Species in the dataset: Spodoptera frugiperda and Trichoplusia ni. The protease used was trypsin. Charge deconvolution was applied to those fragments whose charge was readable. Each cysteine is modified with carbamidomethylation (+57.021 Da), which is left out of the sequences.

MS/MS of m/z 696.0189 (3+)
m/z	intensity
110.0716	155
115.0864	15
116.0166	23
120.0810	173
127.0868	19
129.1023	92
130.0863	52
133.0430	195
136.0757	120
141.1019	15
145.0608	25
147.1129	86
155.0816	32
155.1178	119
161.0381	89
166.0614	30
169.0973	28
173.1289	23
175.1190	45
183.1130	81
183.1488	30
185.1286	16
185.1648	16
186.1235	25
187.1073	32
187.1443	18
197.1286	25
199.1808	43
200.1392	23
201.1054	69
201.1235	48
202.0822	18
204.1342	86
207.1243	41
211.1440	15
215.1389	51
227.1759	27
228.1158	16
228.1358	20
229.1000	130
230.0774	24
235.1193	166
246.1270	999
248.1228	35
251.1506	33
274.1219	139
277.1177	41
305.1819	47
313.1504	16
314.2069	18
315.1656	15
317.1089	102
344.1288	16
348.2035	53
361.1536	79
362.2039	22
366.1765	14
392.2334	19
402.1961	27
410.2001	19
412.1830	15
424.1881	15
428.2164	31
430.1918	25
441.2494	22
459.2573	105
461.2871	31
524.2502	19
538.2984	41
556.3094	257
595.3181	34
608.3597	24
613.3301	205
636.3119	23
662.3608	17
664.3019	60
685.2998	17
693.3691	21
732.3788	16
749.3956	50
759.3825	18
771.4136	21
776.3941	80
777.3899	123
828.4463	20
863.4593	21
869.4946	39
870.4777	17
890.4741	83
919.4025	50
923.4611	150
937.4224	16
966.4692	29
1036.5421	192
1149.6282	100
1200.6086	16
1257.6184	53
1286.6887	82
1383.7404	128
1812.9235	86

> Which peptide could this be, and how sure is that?
1. CLSGGDLPHLLFYGPPGTGK	firm

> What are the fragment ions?
y1 147.1129, y2 204.1342, y3 305.1819, y4 362.2039, y5 459.2573, y6 556.3094, y7 613.3301, y8 776.3941, y9 923.4611, y10 1036.5421, y11 1149.6282, y12 1286.6887, y13 1383.7404, y17^2 863.4593, y18 1812.9235, b2 274.1219, b3 361.1536, b9 937.4224, y1-H2O 129.1023, y1-NH3 130.0863, y2-H2O 186.1235, y2-NH3 187.1073, y5-H2O 441.2494, y6-H2O 538.2984, y7-H2O 595.3181, b7-H2O 685.2998, b9-H2O 919.4025, a1 133.0430, a2 246.1270, internal GP-CO 127.0868, internal SG 145.0608, internal GP 155.0816, internal LS-CO 173.1289, internal LS-H2O 183.1130, internal LP-CO 183.1488, internal LL-CO 199.1808, internal LS 201.1235, internal SGG 202.0822, internal PH-CO 207.1243, internal LP 211.1440, internal LL 227.1759, internal GGD 230.0774, internal PH 235.1193, internal HL 251.1506, internal PGTG 313.1504, internal LSGG 315.1656, internal SGGD 317.1089, internal LPH 348.2035, internal PPGTG 410.2001, internal LPHL 461.2871, internal PHLLF 608.3597, internal PHLLFY 771.4136, H immonium 110.0716, F immonium 120.0810, Y immonium 136.0757

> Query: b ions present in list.
b2, b3 and b9.

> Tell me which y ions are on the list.
y1, y2, y3, y4, y5, y6, y7, y8, y9, y10, y11, y12, y13, y17 and y18.